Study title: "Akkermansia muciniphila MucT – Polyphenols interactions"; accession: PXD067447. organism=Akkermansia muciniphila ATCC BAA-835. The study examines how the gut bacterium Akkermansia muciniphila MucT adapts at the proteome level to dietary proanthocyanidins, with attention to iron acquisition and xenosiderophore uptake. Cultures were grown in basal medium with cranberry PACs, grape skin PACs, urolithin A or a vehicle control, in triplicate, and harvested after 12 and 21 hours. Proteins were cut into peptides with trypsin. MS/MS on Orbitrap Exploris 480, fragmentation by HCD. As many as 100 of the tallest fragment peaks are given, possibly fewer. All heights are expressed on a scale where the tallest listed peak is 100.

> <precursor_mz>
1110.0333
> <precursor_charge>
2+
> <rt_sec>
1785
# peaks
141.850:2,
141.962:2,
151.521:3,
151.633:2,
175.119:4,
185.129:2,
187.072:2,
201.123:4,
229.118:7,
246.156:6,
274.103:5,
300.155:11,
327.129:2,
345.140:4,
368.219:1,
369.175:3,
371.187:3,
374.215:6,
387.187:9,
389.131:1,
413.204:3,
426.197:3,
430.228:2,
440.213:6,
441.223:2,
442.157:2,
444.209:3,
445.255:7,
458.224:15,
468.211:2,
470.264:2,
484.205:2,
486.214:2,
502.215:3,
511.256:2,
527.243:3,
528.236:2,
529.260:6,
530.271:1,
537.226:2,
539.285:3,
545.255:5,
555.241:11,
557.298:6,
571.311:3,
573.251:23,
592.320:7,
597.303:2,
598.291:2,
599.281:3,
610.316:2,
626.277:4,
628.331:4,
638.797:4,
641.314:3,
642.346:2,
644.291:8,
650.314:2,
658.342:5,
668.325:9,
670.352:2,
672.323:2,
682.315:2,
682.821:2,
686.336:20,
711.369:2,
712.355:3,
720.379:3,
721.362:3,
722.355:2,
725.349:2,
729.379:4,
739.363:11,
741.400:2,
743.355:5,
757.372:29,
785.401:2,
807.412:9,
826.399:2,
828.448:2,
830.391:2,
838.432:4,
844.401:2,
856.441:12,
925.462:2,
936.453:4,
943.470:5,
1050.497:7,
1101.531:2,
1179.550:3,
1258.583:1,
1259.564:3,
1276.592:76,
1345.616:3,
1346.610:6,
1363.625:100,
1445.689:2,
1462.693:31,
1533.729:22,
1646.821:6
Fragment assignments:
175.119  y1 +R
246.156  y2 +A
374.215  y3 +Q
445.255  y4 +A
592.320  y5 +F
720.379  y6 +Q
807.412  y7 +S
936.453  y8 +E
1050.497  y9 +N
1179.550  y10 +E
1276.592  y11 +P
638.797  y11 2+
1363.625  y12 +S
682.315  y12 2+
1462.693  y13 +V
1533.729  y14 +A
1646.821  y15 +L
229.118  b2 +DL
300.155  b3 +A
387.187  b4 +S
444.209  b5 +G
573.251  b6 +E
686.336  b7 +L
757.372  b8 +A
856.441  b9 +V
943.470  b10 +S
1258.583  y11-H2O
1259.564  y11-NH3
1345.616  y12-H2O
369.175  b4-H2O
426.197  b5-H2O
555.241  b6-H2O
668.325  b7-H2O
739.363  b8-H2O
838.432  b9-H2O
925.462  b10-H2O
201.123  a2
545.255  a6
658.342  a7
729.379  a8
828.448  a9
185.129  internal-LA
187.072  internal-GE
274.103  internal-SGE
327.129  internal-ESQ-H2O
345.140  internal-ESQ
413.204  internal-VSPE
682.821  y12 2+ iso1
Likeliest peptide: DLASGELAVSPENESQFAQAR [0.99]
Precursor error: +0.8 ppm
From protein: Uncharacterized protein (Amuc_2112, B2UPP3)
Protein positions: 57-77
Organism: Akkermansia muciniphila